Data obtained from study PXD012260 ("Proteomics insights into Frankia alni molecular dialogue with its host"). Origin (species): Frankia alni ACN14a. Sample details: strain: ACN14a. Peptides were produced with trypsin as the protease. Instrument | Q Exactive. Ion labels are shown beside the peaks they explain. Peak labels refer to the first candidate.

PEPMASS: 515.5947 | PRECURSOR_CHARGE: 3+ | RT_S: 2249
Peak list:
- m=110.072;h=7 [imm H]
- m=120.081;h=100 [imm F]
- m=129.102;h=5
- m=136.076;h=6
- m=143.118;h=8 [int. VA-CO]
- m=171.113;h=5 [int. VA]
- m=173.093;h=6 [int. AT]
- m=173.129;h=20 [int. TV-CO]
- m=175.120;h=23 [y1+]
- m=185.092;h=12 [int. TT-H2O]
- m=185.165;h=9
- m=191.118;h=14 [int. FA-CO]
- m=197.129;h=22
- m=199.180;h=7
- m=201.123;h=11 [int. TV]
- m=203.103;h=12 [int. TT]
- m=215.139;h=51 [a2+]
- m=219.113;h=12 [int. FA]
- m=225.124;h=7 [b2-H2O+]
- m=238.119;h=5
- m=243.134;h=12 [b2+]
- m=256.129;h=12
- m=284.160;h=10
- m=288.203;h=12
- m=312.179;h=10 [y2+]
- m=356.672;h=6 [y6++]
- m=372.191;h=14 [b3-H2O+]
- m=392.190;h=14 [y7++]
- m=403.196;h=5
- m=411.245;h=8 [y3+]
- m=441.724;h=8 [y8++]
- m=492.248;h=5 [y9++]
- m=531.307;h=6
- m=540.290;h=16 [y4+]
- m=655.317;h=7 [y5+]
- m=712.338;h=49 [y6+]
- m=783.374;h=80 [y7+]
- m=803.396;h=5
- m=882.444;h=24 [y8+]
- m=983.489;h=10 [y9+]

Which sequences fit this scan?
* ELFATTVAGDEVHR (0.99)